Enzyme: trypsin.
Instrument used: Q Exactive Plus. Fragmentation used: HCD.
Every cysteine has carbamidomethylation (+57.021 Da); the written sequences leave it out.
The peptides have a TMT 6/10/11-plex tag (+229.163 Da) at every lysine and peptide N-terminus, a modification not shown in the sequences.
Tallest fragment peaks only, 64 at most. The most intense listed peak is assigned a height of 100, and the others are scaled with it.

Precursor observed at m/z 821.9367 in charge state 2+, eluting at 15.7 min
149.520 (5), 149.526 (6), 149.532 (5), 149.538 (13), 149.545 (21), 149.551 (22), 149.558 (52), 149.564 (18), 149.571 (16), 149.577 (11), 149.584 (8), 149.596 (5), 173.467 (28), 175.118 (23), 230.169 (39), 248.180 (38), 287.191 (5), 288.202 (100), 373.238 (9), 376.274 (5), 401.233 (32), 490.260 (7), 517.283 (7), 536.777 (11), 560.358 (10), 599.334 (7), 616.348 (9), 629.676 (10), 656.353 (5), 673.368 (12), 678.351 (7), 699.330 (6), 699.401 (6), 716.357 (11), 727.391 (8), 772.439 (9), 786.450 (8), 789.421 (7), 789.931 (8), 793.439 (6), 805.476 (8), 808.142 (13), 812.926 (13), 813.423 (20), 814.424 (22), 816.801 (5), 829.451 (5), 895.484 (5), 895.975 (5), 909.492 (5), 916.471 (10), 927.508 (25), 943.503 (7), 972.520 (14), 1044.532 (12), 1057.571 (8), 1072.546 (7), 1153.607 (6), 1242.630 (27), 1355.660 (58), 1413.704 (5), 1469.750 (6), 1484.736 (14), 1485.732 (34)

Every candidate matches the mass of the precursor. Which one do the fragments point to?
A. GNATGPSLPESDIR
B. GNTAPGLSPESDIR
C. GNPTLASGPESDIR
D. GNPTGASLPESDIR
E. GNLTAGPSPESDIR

D

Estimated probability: 0.90
Marked peaks: 175.12 [y1]; 230.17 [whole tag]; 287.19 [b1]; 288.20 [y2]; 373.24 [a2]; 401.23 [b2]; 490.26 [y4]; 599.33 [b4]; 656.35 [b5]; 699.33 [y6-NH3]; 699.40 [a6]; 716.36 [y6]; 727.39 [b6]; 812.93 [precursor-H2O²⁺]; 813.42 [precursor-NH3²⁺]; 814.42 [b7]; 909.49 [b8-H2O]; 916.47 [y8]; 927.51 [b8]; 1044.53 [y10]; 1153.61 [b10]; 1242.63 [y12]; 1355.66 [b12]